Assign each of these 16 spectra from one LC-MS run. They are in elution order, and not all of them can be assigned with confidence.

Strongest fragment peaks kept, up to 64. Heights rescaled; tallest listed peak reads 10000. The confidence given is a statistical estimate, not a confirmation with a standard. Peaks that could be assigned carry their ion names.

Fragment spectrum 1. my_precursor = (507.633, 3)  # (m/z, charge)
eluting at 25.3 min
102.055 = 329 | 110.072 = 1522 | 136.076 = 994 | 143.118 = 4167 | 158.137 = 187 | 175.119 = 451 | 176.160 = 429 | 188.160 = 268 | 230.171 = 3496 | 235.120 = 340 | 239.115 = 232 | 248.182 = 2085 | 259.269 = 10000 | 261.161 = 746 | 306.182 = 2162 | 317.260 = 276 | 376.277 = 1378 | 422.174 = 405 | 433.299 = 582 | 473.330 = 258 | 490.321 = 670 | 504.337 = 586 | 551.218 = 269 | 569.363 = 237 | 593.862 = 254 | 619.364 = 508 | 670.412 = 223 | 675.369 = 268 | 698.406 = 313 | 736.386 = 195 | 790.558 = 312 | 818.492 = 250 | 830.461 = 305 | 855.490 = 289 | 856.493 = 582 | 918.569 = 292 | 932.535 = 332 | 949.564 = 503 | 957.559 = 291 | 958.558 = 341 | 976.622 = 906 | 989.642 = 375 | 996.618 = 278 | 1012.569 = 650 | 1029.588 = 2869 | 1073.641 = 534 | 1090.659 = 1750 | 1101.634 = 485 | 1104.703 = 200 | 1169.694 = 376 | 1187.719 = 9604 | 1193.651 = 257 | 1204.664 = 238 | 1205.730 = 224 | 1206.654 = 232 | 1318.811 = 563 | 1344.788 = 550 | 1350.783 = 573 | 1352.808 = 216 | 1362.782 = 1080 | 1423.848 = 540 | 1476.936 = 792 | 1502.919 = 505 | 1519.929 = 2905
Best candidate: none found

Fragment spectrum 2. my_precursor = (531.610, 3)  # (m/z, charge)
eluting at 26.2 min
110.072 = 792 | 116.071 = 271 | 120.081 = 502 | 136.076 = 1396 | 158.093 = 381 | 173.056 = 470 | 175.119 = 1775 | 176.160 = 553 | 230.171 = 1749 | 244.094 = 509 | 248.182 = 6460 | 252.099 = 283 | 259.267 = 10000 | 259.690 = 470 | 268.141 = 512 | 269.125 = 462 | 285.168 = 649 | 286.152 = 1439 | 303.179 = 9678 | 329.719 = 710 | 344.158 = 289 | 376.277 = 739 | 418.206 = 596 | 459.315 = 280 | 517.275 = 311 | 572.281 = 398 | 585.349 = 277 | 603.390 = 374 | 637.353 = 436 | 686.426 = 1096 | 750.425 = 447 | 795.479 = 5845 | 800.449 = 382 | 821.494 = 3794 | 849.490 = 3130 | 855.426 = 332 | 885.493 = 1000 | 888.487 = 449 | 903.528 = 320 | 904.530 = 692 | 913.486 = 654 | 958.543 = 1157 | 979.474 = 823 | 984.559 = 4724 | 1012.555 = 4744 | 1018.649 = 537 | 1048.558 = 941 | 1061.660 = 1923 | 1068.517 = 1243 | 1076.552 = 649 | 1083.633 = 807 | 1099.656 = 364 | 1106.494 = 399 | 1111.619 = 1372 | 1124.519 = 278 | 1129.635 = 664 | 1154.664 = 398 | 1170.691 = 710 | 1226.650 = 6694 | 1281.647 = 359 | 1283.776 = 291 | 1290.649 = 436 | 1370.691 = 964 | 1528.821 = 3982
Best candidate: no confident match

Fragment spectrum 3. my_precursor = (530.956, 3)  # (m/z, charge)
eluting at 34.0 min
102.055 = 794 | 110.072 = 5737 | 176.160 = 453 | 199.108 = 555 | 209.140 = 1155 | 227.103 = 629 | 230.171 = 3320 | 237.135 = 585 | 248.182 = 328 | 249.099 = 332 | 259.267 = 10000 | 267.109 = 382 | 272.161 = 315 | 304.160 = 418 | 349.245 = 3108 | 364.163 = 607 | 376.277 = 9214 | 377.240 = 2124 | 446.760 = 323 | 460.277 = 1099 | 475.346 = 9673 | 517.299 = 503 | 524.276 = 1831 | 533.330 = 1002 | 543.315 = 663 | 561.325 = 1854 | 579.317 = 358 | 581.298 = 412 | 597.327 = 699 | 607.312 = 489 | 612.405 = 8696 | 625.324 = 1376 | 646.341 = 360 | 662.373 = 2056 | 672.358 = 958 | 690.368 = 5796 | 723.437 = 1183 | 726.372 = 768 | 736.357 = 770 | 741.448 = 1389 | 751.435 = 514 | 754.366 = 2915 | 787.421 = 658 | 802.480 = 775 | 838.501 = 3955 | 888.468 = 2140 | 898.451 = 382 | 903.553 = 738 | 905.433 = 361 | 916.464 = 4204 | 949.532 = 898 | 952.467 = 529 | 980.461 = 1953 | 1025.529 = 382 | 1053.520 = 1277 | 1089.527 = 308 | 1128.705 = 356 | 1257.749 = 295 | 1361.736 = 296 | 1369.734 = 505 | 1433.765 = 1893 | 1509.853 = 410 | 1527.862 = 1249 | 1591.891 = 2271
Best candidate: unknown

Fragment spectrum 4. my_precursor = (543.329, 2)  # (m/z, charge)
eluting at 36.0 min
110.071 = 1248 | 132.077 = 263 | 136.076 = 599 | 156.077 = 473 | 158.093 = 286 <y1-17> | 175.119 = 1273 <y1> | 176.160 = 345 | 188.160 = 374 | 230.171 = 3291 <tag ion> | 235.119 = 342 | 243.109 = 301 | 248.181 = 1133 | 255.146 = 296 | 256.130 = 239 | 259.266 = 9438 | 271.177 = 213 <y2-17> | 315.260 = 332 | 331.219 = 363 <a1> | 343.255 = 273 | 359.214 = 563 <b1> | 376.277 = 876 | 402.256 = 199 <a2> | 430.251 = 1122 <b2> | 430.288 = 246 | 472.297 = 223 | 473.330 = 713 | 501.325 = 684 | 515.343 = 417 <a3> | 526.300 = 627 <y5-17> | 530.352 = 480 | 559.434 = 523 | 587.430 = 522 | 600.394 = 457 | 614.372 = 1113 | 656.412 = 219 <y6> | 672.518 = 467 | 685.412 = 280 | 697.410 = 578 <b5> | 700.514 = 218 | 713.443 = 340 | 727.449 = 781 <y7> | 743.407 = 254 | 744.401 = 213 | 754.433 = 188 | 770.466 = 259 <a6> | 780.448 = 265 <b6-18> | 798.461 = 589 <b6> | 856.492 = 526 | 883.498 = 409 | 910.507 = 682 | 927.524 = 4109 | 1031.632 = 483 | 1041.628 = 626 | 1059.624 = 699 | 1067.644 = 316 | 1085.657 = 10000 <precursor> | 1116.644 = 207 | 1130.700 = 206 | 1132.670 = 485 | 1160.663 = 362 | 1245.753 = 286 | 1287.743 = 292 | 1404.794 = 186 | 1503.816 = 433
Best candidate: (+229.16)-EALPGTIR (moderate)

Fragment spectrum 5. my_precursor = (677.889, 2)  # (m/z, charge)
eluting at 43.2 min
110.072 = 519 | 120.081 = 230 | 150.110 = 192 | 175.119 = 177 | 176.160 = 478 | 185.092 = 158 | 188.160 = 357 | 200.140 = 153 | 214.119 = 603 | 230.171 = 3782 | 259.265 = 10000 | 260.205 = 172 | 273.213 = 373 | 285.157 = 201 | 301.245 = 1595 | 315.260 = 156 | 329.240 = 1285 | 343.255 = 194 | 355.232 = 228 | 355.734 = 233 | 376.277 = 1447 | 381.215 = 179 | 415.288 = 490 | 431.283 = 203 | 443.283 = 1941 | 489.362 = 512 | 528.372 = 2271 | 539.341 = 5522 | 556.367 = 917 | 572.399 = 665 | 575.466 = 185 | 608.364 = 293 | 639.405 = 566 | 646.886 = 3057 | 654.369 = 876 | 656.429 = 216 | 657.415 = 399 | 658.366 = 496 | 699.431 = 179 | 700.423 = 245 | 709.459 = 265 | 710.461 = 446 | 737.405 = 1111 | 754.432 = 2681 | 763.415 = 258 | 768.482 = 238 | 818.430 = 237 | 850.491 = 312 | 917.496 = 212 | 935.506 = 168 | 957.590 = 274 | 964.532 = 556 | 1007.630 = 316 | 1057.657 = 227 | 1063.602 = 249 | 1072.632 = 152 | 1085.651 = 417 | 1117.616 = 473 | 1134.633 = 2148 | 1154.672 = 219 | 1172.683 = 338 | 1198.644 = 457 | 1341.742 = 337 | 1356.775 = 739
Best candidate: none found

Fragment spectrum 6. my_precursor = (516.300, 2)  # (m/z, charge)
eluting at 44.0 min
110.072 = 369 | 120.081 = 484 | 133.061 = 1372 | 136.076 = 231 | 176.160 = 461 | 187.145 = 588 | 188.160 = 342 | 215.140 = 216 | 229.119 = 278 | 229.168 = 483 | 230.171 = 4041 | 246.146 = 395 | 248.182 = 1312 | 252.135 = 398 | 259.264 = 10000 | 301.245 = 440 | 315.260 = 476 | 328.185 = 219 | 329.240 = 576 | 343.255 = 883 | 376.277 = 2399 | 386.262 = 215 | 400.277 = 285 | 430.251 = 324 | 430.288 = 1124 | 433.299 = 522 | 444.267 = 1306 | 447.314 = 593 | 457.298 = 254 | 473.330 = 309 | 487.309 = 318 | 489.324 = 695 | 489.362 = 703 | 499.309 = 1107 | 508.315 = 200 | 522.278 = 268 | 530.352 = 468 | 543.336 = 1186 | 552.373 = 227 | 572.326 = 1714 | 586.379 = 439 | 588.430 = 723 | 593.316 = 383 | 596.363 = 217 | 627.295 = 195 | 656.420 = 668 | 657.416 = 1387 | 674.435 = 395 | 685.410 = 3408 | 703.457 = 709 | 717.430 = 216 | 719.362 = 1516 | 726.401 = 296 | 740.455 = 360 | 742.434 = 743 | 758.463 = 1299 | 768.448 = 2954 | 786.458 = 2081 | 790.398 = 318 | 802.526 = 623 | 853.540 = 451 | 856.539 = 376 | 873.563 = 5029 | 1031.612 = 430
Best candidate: no confident match

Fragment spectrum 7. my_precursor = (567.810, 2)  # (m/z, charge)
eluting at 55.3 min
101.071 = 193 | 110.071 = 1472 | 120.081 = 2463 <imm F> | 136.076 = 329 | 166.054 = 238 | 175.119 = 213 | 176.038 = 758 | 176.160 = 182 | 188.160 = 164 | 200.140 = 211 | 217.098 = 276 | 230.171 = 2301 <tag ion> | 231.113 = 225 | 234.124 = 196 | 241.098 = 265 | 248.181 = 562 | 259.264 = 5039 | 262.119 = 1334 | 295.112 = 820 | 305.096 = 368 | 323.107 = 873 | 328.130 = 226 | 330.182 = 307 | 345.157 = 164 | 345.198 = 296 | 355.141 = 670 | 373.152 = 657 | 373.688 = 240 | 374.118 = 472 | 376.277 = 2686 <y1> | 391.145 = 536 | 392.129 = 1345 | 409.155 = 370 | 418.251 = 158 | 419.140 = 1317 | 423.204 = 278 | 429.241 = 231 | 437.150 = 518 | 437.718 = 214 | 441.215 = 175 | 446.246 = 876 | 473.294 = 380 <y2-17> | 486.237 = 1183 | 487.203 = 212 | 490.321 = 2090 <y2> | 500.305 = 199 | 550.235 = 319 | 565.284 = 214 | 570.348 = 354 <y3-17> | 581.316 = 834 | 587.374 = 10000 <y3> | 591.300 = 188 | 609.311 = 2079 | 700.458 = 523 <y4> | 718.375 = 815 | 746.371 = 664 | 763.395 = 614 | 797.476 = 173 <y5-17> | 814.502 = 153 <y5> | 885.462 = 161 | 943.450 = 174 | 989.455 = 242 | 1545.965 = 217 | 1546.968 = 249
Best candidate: (+42.01)-MFNLPNK(+229.16) (high)

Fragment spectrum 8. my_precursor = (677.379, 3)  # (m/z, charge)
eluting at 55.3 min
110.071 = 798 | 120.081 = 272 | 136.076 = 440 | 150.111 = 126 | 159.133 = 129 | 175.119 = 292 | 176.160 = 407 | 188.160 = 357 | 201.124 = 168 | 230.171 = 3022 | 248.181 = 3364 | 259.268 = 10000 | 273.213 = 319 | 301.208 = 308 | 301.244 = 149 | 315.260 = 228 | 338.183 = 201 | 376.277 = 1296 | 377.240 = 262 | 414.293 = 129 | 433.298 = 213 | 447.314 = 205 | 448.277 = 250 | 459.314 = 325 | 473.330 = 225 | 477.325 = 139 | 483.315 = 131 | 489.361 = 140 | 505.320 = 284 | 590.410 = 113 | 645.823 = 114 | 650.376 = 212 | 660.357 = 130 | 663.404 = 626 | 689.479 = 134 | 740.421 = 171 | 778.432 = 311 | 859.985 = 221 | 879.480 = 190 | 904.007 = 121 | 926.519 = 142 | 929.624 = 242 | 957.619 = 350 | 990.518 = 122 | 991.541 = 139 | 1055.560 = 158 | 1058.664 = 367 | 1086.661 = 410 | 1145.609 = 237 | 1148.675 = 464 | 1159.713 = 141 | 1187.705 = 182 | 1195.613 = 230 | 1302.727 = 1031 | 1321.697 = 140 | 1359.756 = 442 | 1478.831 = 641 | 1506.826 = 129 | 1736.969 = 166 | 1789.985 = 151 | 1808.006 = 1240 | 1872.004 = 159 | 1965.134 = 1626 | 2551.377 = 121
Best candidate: unassigned

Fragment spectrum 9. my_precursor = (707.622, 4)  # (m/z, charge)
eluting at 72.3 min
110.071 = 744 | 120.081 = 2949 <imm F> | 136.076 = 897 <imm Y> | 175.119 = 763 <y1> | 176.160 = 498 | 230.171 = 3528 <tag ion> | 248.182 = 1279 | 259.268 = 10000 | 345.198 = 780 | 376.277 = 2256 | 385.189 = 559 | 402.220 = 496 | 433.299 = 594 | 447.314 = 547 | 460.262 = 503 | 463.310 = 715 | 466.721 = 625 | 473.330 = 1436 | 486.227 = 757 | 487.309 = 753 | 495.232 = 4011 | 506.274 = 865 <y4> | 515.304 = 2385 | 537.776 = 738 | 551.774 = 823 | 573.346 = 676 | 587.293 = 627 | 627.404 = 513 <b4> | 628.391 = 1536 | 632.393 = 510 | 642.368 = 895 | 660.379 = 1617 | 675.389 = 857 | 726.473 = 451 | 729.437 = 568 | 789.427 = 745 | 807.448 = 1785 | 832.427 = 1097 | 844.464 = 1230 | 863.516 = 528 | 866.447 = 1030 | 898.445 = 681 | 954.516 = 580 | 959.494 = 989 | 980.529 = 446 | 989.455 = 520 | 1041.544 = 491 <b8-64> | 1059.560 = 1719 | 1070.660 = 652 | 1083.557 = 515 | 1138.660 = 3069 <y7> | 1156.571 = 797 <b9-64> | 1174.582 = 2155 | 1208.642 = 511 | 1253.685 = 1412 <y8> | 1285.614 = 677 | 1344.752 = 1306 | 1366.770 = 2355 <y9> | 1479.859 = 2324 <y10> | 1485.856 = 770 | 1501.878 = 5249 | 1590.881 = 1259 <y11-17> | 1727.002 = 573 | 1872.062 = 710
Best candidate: (+229.16)-NGLLTDDM(+15.99)DQLLDFQK(+229.16)PYAR (high)

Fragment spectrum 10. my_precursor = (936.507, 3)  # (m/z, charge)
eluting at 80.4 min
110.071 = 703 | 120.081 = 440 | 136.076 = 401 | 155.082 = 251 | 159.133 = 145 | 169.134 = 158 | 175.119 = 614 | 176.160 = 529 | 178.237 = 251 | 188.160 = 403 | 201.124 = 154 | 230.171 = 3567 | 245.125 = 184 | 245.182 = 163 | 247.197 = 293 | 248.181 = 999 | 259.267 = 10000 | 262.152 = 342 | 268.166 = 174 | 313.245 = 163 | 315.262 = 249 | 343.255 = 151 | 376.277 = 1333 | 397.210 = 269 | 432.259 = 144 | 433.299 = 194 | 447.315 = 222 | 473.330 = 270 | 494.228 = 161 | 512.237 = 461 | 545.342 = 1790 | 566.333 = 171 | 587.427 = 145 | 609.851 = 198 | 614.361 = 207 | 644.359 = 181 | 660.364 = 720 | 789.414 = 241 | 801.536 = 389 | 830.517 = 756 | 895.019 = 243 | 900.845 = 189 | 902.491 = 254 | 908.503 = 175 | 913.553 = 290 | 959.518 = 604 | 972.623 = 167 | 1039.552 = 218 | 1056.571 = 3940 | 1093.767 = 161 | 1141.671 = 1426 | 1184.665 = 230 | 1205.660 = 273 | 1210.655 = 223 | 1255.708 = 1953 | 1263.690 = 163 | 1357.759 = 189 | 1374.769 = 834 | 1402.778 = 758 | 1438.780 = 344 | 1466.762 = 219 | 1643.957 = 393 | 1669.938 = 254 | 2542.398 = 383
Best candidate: no confident match

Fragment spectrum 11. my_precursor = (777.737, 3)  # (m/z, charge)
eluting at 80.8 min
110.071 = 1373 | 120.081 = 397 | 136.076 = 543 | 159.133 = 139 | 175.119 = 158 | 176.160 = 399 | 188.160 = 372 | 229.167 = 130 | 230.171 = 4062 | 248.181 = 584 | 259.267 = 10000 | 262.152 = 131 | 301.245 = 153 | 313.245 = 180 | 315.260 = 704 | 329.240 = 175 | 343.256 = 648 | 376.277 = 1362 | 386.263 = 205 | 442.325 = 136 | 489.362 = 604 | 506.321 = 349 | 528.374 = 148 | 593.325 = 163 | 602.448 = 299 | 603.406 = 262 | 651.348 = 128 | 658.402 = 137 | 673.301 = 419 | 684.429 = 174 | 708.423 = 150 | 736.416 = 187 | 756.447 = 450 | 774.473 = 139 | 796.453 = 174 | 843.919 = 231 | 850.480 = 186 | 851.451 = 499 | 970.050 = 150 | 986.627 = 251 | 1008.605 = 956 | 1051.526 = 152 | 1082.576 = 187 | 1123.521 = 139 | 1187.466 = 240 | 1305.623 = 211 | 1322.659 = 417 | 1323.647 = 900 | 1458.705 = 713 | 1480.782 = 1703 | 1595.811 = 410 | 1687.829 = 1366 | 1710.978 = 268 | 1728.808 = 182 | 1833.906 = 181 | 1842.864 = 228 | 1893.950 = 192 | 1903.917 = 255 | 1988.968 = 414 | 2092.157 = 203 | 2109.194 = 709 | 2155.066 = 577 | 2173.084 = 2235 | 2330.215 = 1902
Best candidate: none found

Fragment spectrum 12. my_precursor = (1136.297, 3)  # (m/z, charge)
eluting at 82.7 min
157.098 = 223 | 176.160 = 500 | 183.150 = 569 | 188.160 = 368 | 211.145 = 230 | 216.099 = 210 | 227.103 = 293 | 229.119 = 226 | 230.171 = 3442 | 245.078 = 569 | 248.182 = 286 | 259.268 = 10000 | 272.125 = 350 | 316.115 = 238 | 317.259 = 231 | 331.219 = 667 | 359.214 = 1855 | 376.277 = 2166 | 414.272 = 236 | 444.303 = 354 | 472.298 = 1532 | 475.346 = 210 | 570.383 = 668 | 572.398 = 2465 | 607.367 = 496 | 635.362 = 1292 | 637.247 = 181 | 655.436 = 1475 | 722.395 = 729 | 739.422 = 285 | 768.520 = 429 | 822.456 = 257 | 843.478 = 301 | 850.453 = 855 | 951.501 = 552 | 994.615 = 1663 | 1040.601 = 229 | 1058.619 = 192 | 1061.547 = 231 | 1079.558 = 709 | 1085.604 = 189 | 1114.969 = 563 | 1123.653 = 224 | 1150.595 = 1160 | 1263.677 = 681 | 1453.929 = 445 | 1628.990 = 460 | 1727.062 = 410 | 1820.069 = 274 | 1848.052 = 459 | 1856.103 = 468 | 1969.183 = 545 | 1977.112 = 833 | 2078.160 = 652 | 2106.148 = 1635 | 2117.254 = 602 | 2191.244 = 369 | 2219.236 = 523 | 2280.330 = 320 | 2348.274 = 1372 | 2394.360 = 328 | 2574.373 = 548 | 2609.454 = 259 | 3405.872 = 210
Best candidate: unknown

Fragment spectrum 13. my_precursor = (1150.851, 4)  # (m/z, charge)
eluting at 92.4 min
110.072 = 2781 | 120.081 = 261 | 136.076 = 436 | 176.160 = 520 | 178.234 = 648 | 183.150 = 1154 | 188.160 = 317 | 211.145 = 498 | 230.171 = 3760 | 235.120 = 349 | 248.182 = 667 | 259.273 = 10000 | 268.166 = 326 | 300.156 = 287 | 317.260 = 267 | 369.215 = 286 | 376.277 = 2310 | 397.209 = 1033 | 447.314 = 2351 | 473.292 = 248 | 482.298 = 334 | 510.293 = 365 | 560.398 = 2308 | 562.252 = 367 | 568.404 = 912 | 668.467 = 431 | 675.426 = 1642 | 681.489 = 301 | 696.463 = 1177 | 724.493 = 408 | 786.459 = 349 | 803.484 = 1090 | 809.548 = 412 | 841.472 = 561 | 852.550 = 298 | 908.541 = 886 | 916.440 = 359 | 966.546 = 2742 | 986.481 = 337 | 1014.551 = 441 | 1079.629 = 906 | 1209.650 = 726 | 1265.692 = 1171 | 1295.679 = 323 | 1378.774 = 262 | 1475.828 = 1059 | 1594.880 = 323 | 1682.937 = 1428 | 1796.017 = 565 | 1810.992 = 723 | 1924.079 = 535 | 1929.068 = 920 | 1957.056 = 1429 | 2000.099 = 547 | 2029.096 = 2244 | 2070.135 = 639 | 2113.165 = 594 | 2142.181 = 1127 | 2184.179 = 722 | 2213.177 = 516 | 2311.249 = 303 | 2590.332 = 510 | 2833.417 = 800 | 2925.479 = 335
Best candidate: no reliable match

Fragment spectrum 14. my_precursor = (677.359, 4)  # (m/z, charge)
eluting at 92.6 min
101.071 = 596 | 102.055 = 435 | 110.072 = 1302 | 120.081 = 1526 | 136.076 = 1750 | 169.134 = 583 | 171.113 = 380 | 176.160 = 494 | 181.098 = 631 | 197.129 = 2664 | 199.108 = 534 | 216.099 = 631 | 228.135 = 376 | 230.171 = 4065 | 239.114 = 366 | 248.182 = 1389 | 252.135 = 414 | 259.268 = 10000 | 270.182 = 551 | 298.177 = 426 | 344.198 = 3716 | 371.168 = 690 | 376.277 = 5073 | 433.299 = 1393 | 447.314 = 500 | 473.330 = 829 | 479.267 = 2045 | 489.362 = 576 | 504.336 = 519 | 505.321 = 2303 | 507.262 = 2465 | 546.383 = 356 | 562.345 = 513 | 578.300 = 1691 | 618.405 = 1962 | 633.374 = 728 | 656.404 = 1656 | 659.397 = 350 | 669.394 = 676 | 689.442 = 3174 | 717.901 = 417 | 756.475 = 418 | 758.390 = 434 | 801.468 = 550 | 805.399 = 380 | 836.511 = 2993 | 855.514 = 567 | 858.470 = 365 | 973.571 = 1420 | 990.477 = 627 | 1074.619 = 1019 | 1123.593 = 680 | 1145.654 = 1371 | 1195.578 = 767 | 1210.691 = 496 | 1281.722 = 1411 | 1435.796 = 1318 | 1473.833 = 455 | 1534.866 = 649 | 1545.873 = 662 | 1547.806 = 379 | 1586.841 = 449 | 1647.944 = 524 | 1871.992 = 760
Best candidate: no peptide assigned

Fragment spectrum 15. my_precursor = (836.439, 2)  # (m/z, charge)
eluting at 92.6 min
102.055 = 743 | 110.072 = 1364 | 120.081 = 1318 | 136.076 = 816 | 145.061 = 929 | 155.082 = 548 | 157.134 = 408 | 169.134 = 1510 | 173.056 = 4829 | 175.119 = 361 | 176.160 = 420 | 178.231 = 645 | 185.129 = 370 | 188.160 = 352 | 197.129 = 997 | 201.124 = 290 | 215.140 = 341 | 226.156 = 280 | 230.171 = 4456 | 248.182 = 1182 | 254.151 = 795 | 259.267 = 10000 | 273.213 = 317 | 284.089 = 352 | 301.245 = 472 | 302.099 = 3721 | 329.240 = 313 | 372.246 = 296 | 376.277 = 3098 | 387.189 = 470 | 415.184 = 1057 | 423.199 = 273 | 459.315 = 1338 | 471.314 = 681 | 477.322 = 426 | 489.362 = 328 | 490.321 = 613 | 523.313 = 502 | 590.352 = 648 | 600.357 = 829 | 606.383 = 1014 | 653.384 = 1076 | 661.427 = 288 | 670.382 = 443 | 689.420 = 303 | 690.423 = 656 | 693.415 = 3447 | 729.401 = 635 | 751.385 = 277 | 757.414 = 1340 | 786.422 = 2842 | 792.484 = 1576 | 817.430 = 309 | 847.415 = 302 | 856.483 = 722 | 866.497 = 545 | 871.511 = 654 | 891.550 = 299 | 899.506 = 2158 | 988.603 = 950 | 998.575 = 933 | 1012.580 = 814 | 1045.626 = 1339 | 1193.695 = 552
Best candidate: no reliable match

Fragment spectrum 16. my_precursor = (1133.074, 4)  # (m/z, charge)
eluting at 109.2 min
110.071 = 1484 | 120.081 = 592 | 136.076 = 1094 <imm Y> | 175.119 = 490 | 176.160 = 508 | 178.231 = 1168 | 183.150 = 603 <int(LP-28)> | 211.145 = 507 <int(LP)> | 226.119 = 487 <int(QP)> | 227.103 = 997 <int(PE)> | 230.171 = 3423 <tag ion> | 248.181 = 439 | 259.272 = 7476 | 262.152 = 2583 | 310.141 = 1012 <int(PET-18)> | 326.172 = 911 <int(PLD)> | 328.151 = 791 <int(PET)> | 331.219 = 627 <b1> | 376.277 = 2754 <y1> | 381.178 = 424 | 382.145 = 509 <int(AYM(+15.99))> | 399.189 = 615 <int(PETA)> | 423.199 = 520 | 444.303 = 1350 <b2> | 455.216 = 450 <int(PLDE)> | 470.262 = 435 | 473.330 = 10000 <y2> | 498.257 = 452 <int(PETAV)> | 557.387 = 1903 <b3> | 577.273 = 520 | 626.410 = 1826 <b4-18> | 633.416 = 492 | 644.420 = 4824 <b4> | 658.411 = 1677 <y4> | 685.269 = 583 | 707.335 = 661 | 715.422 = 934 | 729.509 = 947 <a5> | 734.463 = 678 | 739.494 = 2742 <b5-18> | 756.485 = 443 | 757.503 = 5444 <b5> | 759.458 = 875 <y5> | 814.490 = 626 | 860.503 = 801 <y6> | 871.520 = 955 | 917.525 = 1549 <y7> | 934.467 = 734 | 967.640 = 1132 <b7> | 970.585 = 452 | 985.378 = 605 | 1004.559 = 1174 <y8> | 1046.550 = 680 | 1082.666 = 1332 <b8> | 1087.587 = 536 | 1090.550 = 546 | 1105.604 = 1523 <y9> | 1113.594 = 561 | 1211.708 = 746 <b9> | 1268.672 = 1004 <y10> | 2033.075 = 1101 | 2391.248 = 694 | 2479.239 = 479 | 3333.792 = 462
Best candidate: (+229.16)-TILSLPLDENDEGNPETAVTAENLAYM(+15.99)IYTSGTTGQPK(+229.16) with an M+1 precursor (high)

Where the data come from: Material from Bacillus subtilis PY79 was analysed. The proteins were cleaved with trypsin. Tandem mass spectra were obtained on Orbitrap Fusion.